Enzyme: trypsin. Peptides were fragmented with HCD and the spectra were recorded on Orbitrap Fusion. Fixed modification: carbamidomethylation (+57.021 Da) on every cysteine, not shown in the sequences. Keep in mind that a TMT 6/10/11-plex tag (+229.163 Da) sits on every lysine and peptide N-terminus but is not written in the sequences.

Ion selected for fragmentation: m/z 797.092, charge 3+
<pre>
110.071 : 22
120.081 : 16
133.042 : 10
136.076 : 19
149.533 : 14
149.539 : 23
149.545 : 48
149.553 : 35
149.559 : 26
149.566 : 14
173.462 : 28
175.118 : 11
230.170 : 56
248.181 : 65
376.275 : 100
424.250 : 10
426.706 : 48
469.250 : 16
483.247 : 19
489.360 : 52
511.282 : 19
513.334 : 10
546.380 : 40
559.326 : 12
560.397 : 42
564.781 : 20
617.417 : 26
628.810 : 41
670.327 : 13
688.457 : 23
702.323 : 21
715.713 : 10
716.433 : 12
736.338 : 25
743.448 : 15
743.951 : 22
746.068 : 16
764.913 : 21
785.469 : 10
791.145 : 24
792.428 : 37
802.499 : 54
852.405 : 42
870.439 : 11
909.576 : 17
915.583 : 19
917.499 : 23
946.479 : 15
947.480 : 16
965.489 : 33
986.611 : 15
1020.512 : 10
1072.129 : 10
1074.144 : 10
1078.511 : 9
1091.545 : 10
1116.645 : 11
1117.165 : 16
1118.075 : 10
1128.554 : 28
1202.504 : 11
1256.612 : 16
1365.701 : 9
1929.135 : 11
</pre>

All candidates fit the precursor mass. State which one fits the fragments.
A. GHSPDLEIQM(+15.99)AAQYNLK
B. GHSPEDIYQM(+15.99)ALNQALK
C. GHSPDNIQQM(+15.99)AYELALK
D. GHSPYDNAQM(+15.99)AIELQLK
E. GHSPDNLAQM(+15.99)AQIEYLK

Candidate B: GHSPEDIYQM(+15.99)ALNQALK.

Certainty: confident
What each peak is:
- immonium H, 110.071
- immonium Y, 136.076
- intact tag, 230.170
- y1, 376.275
- b2, 424.250
- b6 2+, 426.706
- b7 2+, 483.247
- y2, 489.360
- b3, 511.282
- y3, 560.397
- b8 2+, 564.781
- b9 2+, 628.810
- y4, 688.457
- b10 2+, 702.323
- y5-NH3, 785.469
- y5, 802.499
- b6, 852.405
- y6, 915.583
- b7-H2O, 947.480
- b7, 965.489
- y7, 986.611
- b8, 1128.554
- b9, 1256.612